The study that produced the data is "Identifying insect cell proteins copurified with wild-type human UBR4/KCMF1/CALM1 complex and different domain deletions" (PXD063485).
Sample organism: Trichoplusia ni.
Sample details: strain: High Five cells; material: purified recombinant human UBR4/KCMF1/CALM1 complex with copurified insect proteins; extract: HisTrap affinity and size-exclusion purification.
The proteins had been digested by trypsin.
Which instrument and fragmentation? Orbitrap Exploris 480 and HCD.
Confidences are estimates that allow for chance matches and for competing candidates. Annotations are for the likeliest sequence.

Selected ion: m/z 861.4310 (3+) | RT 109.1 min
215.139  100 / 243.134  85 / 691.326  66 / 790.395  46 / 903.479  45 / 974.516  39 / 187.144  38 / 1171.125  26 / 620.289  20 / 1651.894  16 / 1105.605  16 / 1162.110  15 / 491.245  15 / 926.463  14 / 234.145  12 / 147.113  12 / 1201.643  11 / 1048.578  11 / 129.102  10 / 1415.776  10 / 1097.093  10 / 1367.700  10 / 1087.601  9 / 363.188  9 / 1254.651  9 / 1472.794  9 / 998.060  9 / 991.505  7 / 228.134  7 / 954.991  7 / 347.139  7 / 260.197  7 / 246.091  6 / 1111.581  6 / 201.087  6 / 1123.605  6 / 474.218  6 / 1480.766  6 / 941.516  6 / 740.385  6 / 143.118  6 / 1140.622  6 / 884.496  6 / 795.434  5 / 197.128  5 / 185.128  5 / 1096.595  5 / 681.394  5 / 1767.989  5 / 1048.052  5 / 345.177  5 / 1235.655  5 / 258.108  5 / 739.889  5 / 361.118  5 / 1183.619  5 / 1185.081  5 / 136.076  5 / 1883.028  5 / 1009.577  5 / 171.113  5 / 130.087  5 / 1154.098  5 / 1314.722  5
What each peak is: y1 +K = 147.113; y2 +I = 260.197; y9 = 926.463; y10 +K(+57.02) = 1111.581; y13 +NAA = 1367.700; y14 +I = 1480.766; y18++ = 954.991; b2 +TI = 215.139; y1-H2O = 129.102; y1-NH3 = 130.087; y12-H2O = 1235.655; b2-H2O = 197.128; a2 = 187.144; int(AEC(+57.02)) = 361.118; immonium Y = 136.076
Candidates, best first:
#1 TIAEC(+57.02)VADELINAAK(+57.02)GSSNSYAIK - 0.40
Observed mass: 2581.271 Da